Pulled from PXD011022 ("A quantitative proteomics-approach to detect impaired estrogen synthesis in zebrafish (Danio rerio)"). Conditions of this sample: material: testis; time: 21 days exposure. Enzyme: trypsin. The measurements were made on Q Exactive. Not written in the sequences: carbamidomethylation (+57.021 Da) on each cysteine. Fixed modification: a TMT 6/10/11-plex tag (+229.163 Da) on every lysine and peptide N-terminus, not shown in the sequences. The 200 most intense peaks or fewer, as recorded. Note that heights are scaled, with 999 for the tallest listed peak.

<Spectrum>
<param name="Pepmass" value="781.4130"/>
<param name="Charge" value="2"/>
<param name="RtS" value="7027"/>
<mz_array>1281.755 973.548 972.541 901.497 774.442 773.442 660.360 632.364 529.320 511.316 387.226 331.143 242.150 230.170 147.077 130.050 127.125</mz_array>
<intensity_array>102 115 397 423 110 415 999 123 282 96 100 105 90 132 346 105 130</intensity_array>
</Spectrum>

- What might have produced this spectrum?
  LEGMLQAIGCLQ [almost certain]

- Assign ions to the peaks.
  127.125: reporter
147.077: y1
230.170: cleaved tag
242.150: y2-H2O
331.143: IGC internal
529.320: b3
632.364: a4
660.360: b4
773.442: b5
774.442: b5 isotope
901.497: b6
972.541: b7
973.548: b7 isotope

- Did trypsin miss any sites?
  Missed cleavages: none.